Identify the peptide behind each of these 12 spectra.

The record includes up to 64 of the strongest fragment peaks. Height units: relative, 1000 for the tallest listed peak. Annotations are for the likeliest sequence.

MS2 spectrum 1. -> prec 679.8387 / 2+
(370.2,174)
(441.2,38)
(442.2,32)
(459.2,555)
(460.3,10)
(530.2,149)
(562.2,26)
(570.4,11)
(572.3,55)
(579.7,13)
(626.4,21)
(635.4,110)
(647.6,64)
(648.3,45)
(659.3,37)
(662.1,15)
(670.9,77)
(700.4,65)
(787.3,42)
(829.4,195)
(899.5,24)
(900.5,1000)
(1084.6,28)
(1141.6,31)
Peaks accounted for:
y5: 459.2
y6: 530.2
y7: 659.3
y8: 787.3
b3: 572.3
b4: 700.4
b5: 829.4
b6: 900.5
b8: 1084.6
b9: 1141.6
y5-H2O: 441.2
precursor-H2O^2: 670.9
y5 M+1: 460.3
Peptide call: [TMT6plex]-DQVQEAPSGQA - secure, 99%
Formula: C53[13C]4H92N15[15N]O22
Intensity explained: 81%
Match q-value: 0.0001

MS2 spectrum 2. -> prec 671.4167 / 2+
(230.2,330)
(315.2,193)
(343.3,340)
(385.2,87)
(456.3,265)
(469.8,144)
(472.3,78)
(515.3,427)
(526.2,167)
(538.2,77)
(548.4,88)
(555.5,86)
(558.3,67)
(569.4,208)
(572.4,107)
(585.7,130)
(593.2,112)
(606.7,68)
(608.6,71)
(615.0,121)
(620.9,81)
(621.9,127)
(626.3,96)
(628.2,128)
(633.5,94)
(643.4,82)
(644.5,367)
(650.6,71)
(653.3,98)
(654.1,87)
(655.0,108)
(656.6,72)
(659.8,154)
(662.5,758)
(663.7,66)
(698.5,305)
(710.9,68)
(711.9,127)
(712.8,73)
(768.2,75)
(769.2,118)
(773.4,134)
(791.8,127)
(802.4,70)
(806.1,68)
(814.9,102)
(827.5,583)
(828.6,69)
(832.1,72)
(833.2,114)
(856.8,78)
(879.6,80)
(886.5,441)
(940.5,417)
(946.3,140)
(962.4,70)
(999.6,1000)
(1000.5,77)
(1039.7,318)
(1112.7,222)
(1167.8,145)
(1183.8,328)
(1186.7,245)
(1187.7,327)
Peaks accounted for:
y4: 515.3
y5: 644.5
y6: 773.4
y7: 886.5
y8: 999.6
b1: 343.3
b2: 456.3
b3: 569.4
b4: 698.5
b5: 827.5
b6: 940.5
b7: 1039.7
b8: 1167.8
y3-NH3: 385.2
y5-H2O: 626.3
a1: 315.2
precursor-H2O^2: 662.5
b5 M+1: 828.6
y8 M+1: 1000.5
Peptide call: [TMT6plex]-ILLEELVQR - secure, 99%
Formula: C58[13C]4H109N14[15N]O17
Intensity explained: 54%
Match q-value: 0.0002
Organism: Rattus norvegicus

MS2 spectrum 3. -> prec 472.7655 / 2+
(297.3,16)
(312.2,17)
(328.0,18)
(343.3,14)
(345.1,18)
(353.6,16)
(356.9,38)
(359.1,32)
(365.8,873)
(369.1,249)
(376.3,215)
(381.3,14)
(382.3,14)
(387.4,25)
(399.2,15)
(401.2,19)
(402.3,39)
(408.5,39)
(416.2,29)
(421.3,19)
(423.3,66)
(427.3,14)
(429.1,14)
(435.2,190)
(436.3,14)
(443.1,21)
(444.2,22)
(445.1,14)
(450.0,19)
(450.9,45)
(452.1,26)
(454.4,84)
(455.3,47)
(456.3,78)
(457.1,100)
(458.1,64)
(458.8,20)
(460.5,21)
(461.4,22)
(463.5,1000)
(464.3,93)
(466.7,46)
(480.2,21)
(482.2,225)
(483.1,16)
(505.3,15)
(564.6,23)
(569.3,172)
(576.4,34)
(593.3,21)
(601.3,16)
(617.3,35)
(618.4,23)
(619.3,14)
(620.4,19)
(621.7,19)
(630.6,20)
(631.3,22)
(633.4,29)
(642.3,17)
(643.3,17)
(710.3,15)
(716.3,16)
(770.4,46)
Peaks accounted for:
y1: 376.3
y3: 576.4
y4: 633.4
y5^2: 365.8
y6^2: 423.3
b4: 369.1
b5: 482.2
b6: 569.3
b5 M+1: 483.1
Peptide call: [Acetyl]-GDPGLSK[TMT6plex] - secure, 99%
Formula: C38[13C]4H70N9[15N]O14
Intensity explained: 41%
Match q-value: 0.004
Organism: Rattus norvegicus

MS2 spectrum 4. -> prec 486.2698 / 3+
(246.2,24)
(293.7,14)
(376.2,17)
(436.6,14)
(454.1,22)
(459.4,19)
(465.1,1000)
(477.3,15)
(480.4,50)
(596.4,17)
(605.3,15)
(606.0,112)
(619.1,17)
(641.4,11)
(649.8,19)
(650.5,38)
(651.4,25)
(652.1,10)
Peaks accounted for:
precursor-H2O^3: 480.4
Peptide call: [TMT6plex]-RAEQM[Oxidation]GYK[TMT6plex] - probable, 90%
Formula: C57[13C]8H107N15[15N]2O18S
Intensity explained: 3%
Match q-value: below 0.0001
Organism: Rattus norvegicus

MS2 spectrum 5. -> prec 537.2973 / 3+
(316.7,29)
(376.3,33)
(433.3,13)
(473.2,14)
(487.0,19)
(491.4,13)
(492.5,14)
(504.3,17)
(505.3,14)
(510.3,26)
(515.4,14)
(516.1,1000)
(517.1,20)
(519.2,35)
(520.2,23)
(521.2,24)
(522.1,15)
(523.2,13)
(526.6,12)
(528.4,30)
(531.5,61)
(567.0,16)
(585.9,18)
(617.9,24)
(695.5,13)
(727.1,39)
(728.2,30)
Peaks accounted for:
y1: 376.3
b3^2: 316.7
b8^2: 617.9
precursor-H2O^3: 531.5
Peptide call: [TMT6plex]-MRDILNM[Oxidation]DK[TMT6plex] - probable, 90%
Formula: C62[13C]8H122N16[15N]2O20S2
Intensity explained: 9%
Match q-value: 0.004
Organism: Rattus norvegicus

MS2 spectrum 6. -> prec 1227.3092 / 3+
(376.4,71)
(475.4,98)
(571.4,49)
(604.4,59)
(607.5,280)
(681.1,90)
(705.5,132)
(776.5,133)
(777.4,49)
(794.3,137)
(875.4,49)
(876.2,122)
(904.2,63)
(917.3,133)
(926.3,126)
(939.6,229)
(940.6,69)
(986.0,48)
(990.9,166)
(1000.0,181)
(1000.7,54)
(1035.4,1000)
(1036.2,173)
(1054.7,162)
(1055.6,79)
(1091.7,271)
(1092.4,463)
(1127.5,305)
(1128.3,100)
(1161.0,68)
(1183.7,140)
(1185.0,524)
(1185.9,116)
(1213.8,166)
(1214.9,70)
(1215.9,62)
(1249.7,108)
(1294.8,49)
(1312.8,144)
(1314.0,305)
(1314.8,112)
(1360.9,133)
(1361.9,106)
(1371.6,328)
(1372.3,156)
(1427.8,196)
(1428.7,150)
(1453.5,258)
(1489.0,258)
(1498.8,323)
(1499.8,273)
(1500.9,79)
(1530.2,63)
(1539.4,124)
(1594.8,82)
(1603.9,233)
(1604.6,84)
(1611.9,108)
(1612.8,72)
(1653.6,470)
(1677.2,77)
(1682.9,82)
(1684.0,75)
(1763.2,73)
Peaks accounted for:
y1: 376.4
y2: 475.4
y3: 604.4
y4: 705.5
y5: 776.5
y6: 939.6
y7: 1054.7
y8: 1183.7
y9: 1312.8
y10: 1427.8
y11: 1498.8
y12: 1611.9
y13: 1682.9
y18^2: 1161.0
b3: 571.4
b7: 1213.8
b7^2: 607.5
b8: 1360.9
b8^2: 681.1
b10^2: 794.3
b12^2: 926.3
b13^2: 1000.0
b14^2: 1035.4
b15^2: 1091.7
b16^2: 1127.5
b17^2: 1185.0
b18^2: 1249.7
b19^2: 1314.0
b20^2: 1371.6
y9-H2O: 1294.8
y5 M+1: 777.4
y6 M+1: 940.6
y7 M+1: 1055.6
b7 M+1: 1214.9
b8 M+1: 1361.9
y10 M+1: 1428.7
y11 M+1: 1499.8
y12 M+1: 1612.8
y13 M+1: 1684.0
Peptide call: [TMT6plex]-VLEVAK[TMT6plex]DFPEYTFAIADEEDYATEVK[TMT6plex] - secure, 99%
Formula: C161[13C]12H262N31[15N]3O53
Intensity explained: 66%
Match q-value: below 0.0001
Organism: Rattus norvegicus

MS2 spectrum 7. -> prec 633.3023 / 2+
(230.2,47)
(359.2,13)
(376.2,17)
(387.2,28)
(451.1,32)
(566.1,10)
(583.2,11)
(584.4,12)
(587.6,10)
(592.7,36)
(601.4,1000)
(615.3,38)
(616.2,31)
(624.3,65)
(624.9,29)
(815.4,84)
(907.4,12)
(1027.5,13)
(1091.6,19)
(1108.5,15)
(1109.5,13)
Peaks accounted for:
y3: 451.1
b1: 359.2
b5: 815.4
b7: 1091.6
precursor-H2O^2: 624.3
Peptide call: [TMT6plex]-ELNNDM[Oxidation]ER - probable, 90%
Formula: C47[13C]4H85N14[15N]O20S
Intensity explained: 14%
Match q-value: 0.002
Organism: Rattus norvegicus

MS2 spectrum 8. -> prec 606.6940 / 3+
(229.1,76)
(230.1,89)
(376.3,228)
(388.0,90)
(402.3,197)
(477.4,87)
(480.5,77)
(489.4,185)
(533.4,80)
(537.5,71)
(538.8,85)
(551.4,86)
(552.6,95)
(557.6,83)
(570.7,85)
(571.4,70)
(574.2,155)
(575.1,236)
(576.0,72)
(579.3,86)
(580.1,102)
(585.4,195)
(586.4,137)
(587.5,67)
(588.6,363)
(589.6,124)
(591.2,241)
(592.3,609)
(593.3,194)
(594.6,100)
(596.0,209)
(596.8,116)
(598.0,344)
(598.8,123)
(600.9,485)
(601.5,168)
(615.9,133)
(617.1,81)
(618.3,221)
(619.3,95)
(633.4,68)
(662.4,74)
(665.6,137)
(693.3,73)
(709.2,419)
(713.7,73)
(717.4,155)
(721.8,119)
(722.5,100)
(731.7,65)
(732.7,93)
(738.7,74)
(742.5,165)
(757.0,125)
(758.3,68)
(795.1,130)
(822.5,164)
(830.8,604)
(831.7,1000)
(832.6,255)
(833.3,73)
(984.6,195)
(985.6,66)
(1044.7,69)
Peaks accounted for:
y1: 376.3
y2: 489.4
y3: 588.6
y4: 717.4
y7: 1044.7
y10^2: 709.2
b2: 402.3
b4: 618.3
b5^2: 388.0
b8^2: 551.4
b9^2: 615.9
b10^2: 665.6
y3-NH3: 571.4
y3 M+1: 589.6
b4 M+1: 619.3
Peptide call: [TMT6plex]-GDTDRLTLEVLK[TMT6plex] - secure, 99%
Formula: C74[13C]8H142N18[15N]2O25
Intensity explained: 24%
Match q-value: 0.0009
Organism: Rattus norvegicus

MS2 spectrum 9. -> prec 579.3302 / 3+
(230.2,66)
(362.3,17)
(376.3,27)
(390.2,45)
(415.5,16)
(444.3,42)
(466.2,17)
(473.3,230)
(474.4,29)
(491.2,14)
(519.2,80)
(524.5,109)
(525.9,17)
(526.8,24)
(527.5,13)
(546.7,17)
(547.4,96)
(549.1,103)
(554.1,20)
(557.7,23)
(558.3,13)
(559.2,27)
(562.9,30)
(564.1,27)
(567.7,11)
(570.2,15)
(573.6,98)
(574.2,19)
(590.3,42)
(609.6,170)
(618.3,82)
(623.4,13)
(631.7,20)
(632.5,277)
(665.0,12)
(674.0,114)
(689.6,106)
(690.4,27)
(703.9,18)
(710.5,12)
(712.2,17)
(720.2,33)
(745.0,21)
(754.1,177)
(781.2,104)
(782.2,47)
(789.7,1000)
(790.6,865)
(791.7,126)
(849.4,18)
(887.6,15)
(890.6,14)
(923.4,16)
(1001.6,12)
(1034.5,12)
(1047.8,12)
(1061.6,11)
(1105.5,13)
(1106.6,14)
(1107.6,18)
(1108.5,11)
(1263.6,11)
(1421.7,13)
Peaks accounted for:
y1: 376.3
y2: 473.3
y4: 887.6
y4^2: 444.3
y5^2: 524.5
y7^2: 609.6
y8^2: 674.0
b1: 390.2
b2: 519.2
b3: 590.3
b5: 849.4
b7: 1263.6
b7^2: 632.5
precursor-H2O^3: 573.6
y2 M+1: 474.4
Peptide call: [TMT6plex]-C[Carbamidomethyl]EAVC[Carbamidomethyl]GK[TMT6plex]PK[TMT6plex] - secure, 99%
Formula: C66[13C]12H133N16[15N]3O20S2
Intensity explained: 28%
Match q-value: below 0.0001
Organism: Rattus norvegicus

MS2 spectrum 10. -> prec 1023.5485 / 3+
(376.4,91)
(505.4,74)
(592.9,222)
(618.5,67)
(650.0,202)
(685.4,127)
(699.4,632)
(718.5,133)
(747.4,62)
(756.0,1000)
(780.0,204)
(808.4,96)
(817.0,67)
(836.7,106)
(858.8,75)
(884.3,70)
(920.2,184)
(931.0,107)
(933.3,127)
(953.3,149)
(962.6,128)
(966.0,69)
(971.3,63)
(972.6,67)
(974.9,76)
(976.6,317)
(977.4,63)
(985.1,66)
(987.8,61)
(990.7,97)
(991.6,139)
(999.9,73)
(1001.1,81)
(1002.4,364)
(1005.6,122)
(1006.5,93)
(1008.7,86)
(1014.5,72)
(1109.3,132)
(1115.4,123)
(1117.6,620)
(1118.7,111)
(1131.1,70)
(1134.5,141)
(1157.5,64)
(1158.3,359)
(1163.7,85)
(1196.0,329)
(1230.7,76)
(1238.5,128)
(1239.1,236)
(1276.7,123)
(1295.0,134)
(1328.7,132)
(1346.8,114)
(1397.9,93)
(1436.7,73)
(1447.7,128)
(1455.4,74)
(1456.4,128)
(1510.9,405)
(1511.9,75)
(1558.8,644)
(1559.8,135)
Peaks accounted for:
y8: 933.3
y10: 1117.6
y11: 1230.7
y14: 1558.8
y14^2: 780.0
y21^2: 1158.3
b9^2: 592.9
b10^2: 650.0
b11: 1397.9
b11^2: 699.4
b12: 1510.9
b12^2: 756.0
b15^2: 920.2
b16^2: 976.6
b25^2: 1447.7
y18-H2O^2: 991.6
y15^2 or y7: 836.7
y10 M+1: 1118.7
b12 M+1: 1511.9
y14 M+1: 1559.8
Peptide call: [TMT6plex]-LSRPATITDNVIPAC[Carbamidomethyl]LPSPNYVVADR - probable, 90%
Formula: C132[13C]4H223N36[15N]O41S
Intensity explained: 55%
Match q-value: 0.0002
Organism: Rattus norvegicus

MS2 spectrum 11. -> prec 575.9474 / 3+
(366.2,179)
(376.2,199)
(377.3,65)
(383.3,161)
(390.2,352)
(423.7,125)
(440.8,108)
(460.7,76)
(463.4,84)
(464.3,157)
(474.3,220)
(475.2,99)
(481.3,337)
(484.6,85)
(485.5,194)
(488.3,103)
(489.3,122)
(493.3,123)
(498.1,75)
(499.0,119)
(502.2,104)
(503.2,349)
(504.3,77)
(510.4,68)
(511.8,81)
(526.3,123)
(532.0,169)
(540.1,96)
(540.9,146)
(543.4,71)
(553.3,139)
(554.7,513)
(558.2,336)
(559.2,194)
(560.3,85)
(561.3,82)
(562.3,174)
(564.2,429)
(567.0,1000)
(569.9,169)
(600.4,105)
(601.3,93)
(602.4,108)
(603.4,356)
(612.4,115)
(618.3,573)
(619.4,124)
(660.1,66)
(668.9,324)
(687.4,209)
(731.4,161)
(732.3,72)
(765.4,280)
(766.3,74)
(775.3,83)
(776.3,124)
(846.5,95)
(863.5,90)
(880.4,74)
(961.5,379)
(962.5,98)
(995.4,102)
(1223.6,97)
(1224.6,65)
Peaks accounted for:
y3: 390.2
y4: 503.2
y5: 618.3
y6: 765.4
y6^2: 383.3
y7: 880.4
y7^2: 440.8
y8: 995.4
y8^2: 498.1
y9^2: 562.3
b2: 474.3
b4: 731.4
b5: 846.5
b6: 961.5
b6^2: 481.3
b7^2: 554.7
b8: 1223.6
b8^2: 612.4
b9^2: 668.9
b11^2: 776.3
y9-H2O^2: 553.3
b3 or b8-H2O^2: 603.4
precursor-H2O^3: 569.9
y4 M+1: 504.3
y5 M+1: 619.4
b4 M+1: 732.3
y6 M+1: 766.3
b6 M+1: 962.5
b8 M+1: 1224.6
Peptide call: [TMT6plex]-MIEQDDFDINTR - secure, 99%
Formula: C70[13C]4H117N18[15N]O26S
Intensity explained: 51%
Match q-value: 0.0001
Organism: Rattus norvegicus

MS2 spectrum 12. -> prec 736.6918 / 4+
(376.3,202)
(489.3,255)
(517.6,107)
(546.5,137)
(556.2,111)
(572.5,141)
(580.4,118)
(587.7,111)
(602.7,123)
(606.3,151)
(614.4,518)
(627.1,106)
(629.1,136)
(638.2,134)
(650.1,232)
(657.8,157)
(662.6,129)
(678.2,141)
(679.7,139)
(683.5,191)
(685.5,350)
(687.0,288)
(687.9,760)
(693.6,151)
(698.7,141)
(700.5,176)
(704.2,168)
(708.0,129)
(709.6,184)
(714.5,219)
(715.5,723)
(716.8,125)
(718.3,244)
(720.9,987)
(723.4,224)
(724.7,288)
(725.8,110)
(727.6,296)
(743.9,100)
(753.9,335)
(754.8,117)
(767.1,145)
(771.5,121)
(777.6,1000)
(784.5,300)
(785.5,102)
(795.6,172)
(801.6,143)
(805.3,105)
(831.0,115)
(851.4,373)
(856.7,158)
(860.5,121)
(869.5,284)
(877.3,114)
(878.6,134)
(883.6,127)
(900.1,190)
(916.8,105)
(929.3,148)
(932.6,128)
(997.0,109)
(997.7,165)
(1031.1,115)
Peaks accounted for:
y5: 614.4
y6: 685.5
y7: 784.5
y8: 883.6
b5^2: 376.3
b9^2: 683.5
b12^2: 869.5
b15^2: 1031.1
b15^3: 687.9
b16^3: 720.9
b17^3: 753.9
b18^3: 777.6
y7 M+1: 785.5
Peptide call: [TMT6plex]-EHALASLGK[TMT6plex]PFQPLLVVAPTQLR - probable, 90%
Formula: C131[13C]8H229N33[15N]2O34
Intensity explained: 38%
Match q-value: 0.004
Organism: Rattus norvegicus

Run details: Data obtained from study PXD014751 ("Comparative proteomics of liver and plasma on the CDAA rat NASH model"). Sampled organism(s): Rattus norvegicus. Sample details: strain: Han Wistar (RjHan:WI); time: 12 weeks on diet; diet: CDAA and CSAA animals mixed in one TMT plex. The protease here was trypsin. The spectra come from Orbitrap Fusion Lumos, and fragmentation was by CID. MS2 resolution: low (0.5 m/z tolerance).